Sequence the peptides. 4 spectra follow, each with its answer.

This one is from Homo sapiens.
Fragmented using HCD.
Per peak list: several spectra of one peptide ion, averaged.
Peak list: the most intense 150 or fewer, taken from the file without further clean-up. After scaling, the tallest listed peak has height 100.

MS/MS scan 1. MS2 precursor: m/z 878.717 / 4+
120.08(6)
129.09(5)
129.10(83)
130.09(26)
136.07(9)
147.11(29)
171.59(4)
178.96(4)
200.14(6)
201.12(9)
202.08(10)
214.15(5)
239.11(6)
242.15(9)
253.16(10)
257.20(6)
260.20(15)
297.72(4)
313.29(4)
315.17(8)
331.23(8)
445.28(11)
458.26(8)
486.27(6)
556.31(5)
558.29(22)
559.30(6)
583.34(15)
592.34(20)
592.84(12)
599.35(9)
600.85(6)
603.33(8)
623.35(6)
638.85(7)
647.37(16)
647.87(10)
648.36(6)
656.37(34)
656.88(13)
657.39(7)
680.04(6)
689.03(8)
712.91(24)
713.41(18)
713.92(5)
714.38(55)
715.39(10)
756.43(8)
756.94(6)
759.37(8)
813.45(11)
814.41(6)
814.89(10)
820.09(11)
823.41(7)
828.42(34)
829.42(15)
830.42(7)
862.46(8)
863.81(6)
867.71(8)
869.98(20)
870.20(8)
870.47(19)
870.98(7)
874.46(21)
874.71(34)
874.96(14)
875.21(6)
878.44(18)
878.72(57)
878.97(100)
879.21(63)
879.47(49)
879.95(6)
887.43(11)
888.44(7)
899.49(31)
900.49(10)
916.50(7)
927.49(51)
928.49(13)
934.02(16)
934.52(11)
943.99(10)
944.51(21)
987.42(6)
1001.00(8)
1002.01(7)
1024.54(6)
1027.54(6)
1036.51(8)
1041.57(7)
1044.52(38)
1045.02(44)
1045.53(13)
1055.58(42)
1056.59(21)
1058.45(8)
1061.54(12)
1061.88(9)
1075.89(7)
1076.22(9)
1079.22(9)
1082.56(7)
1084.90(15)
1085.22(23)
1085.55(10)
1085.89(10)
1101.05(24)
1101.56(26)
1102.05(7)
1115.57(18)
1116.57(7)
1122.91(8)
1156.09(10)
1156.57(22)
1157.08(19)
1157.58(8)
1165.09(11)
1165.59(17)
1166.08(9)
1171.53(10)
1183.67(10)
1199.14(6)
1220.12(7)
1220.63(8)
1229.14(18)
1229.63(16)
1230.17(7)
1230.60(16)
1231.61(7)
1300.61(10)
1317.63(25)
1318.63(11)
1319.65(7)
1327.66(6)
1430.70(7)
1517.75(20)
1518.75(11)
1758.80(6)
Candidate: LRSEIDNVKKQISNLQQSISDAEQRGENALK (confidence 99%)
Protein's organism: Homo sapiens
Matched peaks:
129.10 y1-H2O
130.09 y1-NH3
147.11 y1
201.12 internal IS
202.08 internal SN
214.15 internal QI-CO
242.15 internal QI
253.16 b2-NH3
257.20 internal KK
260.20 y2
315.17 internal ISN
331.23 y3
445.28 y4
458.26 y8++
486.27 b4
556.31 y5-H2O
558.29 y10++
583.34 b10-H2O++
592.34 b10++
592.84 b10++ 13C
599.35 b5
647.37 b11-H2O++
647.87 b11-H2O++ 13C
648.36 b11-H2O++ 13C2
656.37 b11++
656.88 b11++ 13C
657.39 b11++ 13C2
712.91 b12++
713.41 b12++ 13C
713.92 b12++ 13C2
714.38 b6
715.39 b6 13C
756.43 b13++
756.94 b13++ 13C
759.37 y14++
813.45 b14++
814.41 y15-H2O++
814.89 y15-NH3++
823.41 y15++
828.42 b7
829.42 b7 13C
830.42 b7 13C2
862.46 y23+++
869.98 b15++
870.47 b15++ 13C
870.98 b15++ 13C2
874.46 precursor-NH3++++
874.71 precursor-NH3++++ 13C
874.96 precursor-NH3++++ 13C2
875.21 precursor-NH3++++ 13C3
878.72 precursor++++
878.97 precursor++++ 13C
879.21 precursor++++ 13C2
879.47 precursor++++ 13C3
887.43 y16++
899.49 a8
900.49 a8 13C
927.49 b8
928.49 b8 13C
934.02 b16++
934.52 b16++ 13C
943.99 y17++
944.51 y17++ 13C
1001.00 y18++
1041.57 b18++
1055.58 b9
1056.59 b9 13C
1084.90 b29+++
1085.22 b29+++ 13C
1085.55 b29+++ 13C2
1085.89 b29+++ 13C3
1101.05 y20++
1101.56 y20++ 13C
1102.05 y20++ 13C2
1115.57 y10
1116.57 y10 13C
1156.09 y21-H2O++
1156.57 y21-NH3++
1157.08 y21-NH3++ 13C
1157.58 y21-NH3++ 13C2
1165.09 y21++
1165.59 y21++ 13C
1166.08 y21++ 13C2
1183.67 b10
1199.14 b21++
1220.12 y22-H2O++
1220.63 y22-H2O++ 13C
1229.14 y22++
1229.63 y22++ 13C
1230.60 y11
1231.61 y11 13C
1300.61 y12-NH3
1317.63 y12
1318.63 y12 13C
1319.65 y12 13C2
1430.70 y13
1517.75 y14
1518.75 y14 13C

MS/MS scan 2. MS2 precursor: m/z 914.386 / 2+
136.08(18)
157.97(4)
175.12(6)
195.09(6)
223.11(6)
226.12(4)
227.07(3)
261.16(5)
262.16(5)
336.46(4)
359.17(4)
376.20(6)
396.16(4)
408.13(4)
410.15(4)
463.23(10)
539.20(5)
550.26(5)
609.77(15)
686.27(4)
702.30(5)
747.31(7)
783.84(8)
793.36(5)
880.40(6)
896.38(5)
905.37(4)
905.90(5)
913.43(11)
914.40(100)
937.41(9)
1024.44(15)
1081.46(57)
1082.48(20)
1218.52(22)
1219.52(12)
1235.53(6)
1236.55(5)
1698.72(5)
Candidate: SSGYSQHGSGSSHSSGYR (confidence 90%)
Protein's organism: Homo sapiens
Matched peaks:
136.08 immonium Y
175.12 y1
195.09 internal HG
609.77 y12++
747.31 b7
793.36 y7
880.40 y8
905.37 precursor-H2O++
914.40 precursor++
937.41 y9
1024.44 y10
1081.46 y11
1082.48 y11 13C
1218.52 y12
1219.52 y12 13C

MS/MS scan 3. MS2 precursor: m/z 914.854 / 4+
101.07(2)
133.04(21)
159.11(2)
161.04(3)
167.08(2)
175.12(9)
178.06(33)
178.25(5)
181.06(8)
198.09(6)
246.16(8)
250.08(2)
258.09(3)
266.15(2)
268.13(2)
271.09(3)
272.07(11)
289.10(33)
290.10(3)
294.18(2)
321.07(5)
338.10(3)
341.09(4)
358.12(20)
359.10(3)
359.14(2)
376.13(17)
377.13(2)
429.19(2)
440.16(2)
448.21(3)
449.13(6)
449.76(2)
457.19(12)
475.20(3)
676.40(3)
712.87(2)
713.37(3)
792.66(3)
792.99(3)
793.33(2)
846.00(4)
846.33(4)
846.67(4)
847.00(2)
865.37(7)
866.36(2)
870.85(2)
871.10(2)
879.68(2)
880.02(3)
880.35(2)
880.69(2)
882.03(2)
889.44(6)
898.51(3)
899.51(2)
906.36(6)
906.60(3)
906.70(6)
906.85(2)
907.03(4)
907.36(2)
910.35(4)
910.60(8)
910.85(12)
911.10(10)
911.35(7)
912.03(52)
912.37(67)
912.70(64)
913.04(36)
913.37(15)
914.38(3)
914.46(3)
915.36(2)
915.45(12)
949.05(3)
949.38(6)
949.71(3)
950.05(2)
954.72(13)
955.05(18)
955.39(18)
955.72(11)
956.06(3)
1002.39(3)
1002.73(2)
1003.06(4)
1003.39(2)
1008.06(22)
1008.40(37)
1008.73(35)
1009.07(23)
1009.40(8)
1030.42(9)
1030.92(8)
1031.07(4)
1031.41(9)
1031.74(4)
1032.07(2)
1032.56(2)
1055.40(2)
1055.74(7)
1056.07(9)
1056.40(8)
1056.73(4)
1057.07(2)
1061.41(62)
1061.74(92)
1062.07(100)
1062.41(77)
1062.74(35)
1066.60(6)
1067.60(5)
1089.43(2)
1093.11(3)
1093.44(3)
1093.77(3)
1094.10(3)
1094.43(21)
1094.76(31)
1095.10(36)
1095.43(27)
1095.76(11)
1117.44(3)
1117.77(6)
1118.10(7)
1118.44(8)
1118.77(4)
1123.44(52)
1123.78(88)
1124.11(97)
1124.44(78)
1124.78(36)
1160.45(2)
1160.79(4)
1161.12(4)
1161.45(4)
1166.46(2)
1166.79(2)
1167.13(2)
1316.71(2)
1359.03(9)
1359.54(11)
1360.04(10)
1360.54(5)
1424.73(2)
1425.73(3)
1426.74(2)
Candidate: C(cam)QSVC(cam)C(cam)QPTC(cam)C(cam)RPSC(cam)SISSC(cam)C(cam)RPSC(cam)C(cam)VSR (confidence 99%)
Protein's organism: Homo sapiens
Matched peaks:
101.07 immonium Q
133.04 a1
175.12 y1
271.09 b2-H2O
272.07 b2-NH3
289.10 b2
290.10 b2 13C
321.07 internal C(cam)C(cam)
358.12 b3-H2O
359.10 b3-NH3
359.14 internal PTC(cam)
376.13 b3
377.13 b3 13C
449.13 internal C(cam)C(cam)Q
457.19 b4-H2O
475.20 b4
792.66 y19+++
792.99 y19+++ 13C
793.33 y19+++ 13C2
846.00 y20+++
846.33 y20+++ 13C
846.67 y20+++ 13C2
847.00 y20+++ 13C3
865.37 y7
866.36 y7 13C
879.68 y21+++
880.02 y21+++ 13C
880.35 y21+++ 13C2
880.69 y21+++ 13C3
910.35 precursor-H2O++++
910.60 precursor-NH3++++
910.85 precursor-NH3++++ 13C
911.10 precursor-NH3++++ 13C2
911.35 precursor-NH3++++ 13C3
912.03 y22+++
912.37 y22+++ 13C
912.70 y22+++ 13C2
913.04 y22+++ 13C3
954.72 y23+++
955.05 y23+++ 13C
955.39 y23+++ 13C2
955.72 y23+++ 13C3
1008.06 y24+++
1008.40 y24+++ 13C
1008.73 y24+++ 13C2
1009.07 y24+++ 13C3
1030.42 y17++
1030.92 y17++ 13C
1031.41 y17++ 13C2
1061.41 y25+++
1061.74 y25+++ 13C
1062.07 y25+++ 13C2
1062.41 y25+++ 13C3
1094.43 y26+++
1094.76 y26+++ 13C
1095.10 y26+++ 13C2
1095.43 y26+++ 13C3
1123.44 y27+++
1123.78 y27+++ 13C
1124.11 y27+++ 13C2
1124.44 y27+++ 13C3
1359.03 y22-NH3++
1359.54 y22-NH3++ 13C
1360.04 y22-NH3++ 13C2
1360.54 y22-NH3++ 13C3

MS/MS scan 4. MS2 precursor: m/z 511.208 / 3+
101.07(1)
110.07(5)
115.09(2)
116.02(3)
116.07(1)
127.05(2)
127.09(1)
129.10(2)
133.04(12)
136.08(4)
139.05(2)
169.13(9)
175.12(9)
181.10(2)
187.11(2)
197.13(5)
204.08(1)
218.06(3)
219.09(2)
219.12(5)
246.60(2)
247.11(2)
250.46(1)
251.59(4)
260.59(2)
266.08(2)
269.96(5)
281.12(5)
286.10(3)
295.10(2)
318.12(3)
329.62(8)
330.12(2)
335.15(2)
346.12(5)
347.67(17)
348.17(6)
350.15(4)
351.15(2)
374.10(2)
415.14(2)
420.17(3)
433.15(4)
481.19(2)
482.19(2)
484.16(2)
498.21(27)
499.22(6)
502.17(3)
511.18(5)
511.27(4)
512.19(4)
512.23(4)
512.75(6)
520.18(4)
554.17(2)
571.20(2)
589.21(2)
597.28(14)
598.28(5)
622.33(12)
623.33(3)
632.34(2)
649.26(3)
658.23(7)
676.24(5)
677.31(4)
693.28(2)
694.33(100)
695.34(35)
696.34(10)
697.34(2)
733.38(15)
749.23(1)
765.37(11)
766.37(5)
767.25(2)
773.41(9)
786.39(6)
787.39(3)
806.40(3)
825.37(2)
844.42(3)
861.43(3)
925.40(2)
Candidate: C(cam)GQSSSC(cam)APVYC(cam)R (confidence 99%)
Matched peaks:
101.07 immonium Q
133.04 a1
136.08 immonium Y
169.13 internal PV-CO
175.12 y1
197.13 internal PV
218.06 b2
318.12 a3
335.15 y2
346.12 b3
347.67 y5++
348.17 y5++ 13C
415.14 b4-H2O
433.15 b4
481.19 y3-NH3
498.21 y3
499.22 y3 13C
502.17 b5-H2O
520.18 b5
589.21 b6-H2O
597.28 y4
598.28 y4 13C
677.31 y5-NH3
694.33 y5
695.34 y5 13C
696.34 y5 13C2
697.34 y5 13C3
749.23 b7-H2O
765.37 y6
766.37 y6 13C
767.25 b7
925.40 y7